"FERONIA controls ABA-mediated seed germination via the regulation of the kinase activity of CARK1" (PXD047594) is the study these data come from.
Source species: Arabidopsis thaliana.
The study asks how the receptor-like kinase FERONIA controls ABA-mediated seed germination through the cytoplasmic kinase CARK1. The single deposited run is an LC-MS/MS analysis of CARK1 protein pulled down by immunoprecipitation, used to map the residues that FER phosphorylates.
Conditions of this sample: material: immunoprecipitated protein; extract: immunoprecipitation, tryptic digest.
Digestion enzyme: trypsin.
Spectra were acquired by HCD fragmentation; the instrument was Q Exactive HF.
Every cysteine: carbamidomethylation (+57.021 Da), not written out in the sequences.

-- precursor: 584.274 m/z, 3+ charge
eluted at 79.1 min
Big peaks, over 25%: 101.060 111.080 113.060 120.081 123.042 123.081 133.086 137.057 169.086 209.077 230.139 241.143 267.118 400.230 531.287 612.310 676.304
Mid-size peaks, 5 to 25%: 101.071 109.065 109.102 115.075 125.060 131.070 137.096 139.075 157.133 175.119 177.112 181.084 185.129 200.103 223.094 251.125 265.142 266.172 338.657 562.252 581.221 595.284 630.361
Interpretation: IADFDLSNQAPDM(ox)AAR
Est. probability: 40%
Marked peaks: y(6)-CH4SO (612.310), y(6) (676.304), immonium F (120.081), y(4)-CH4SO (400.230), b(2) (185.129), y(6)(2+) (338.657), y(11)(2+) (595.284), b(5) (562.252), a(2) (157.133), y(1) (175.119), immonium Q (101.071)